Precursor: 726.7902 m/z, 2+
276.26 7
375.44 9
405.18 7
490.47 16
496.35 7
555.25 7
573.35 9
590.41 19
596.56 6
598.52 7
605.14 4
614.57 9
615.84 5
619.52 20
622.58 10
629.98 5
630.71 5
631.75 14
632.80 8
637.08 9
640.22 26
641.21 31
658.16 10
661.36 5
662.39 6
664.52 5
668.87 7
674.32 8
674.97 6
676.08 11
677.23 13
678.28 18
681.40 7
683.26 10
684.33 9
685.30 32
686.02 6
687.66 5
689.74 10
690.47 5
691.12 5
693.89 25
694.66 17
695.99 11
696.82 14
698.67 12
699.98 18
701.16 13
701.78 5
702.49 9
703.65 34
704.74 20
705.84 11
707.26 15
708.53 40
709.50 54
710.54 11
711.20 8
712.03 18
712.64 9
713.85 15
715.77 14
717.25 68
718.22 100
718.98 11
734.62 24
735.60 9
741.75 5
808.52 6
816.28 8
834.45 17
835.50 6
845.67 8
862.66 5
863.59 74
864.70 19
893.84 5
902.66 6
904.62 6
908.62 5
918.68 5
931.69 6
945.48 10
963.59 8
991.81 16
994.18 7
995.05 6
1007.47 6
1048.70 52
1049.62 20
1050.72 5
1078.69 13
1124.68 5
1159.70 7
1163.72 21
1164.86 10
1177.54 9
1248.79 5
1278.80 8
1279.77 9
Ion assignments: 276.26: y2 | 375.44: y3 | 405.18: b4 | 490.47: y4 | 573.35: b6-NH3 | 590.41: b6 | 619.52: y5 | 702.49: b7-NH3 | 718.22: precursor-H2O^2 | 734.62: y6 | 735.60: y6 iso1 | 834.45: b8 | 835.50: b8 iso1 | 863.59: y7 | 864.70: y7 iso1 | 945.48: b9-H2O | 963.59: b9 | 1048.70: y9 | 1049.62: y9 iso1 | 1078.69: b10 | 1159.70: b11-H2O | 1163.72: y10 | 1164.86: y10 iso1 | 1177.54: b11 | 1278.80: y11
Best candidate: SSDDGQEDEDVTR 0.99
Mass error: +0.7 ppm
Intensity explained: 36%
Bond coverage: 9 of 12
Species: Selaginella moellendorffii
Observed mass: 1451.566 Da
Order taken from the database: G5-Q6, T12-R13

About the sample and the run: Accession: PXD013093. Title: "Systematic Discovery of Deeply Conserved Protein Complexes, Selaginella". Taxonomy: Selaginella moellendorffii. The sample: run type: fraction series; material: green tissue; extract: native protein extract, size exclusion chromatography; fraction: SEC fraction 23. Protein digestion was performed with trypsin. The peptides were measured on Orbitrap Fusion Lumos. The fragment scans are low resolution (about ±0.5 m/z).